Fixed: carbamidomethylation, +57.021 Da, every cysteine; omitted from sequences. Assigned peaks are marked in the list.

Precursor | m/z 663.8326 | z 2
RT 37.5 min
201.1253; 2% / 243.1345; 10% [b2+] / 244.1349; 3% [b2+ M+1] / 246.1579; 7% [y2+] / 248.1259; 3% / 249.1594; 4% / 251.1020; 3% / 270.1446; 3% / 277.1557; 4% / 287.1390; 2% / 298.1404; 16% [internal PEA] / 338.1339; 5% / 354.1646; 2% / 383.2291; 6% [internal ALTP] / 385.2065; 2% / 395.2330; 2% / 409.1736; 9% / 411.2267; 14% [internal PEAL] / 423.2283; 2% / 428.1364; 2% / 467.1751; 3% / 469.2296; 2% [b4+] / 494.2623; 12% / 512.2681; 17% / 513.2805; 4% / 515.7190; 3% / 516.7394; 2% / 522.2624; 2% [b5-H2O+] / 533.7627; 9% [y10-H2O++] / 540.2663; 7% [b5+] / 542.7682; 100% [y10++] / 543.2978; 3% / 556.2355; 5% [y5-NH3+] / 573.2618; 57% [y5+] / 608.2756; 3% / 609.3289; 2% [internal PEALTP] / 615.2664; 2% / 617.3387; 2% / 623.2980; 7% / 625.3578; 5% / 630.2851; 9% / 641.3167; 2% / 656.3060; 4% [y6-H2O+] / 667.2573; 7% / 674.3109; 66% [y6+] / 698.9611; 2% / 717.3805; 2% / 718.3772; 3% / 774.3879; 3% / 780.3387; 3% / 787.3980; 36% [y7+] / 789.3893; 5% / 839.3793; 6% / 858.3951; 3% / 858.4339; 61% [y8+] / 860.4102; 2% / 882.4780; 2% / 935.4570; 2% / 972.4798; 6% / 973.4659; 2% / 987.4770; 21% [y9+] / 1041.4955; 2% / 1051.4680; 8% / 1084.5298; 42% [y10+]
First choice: IEPEALTPDDAR
Confidence in the match: 99%
Modifications: none | Elemental formula: C56H91N15O22 | Bonds covered: 7 of 11 | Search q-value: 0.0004

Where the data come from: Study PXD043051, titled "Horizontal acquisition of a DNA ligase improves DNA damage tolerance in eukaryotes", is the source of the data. The sample was taken from Adineta vaga. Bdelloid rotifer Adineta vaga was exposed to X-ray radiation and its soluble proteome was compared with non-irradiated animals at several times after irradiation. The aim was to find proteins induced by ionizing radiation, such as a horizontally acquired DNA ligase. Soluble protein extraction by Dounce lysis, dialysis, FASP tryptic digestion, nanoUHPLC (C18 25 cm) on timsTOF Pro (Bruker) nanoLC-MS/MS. Recorded for this sample: material: whole animal soluble protein extract. Proteolytic enzyme: trypsin. The mass spectrometer was timsTOF Pro.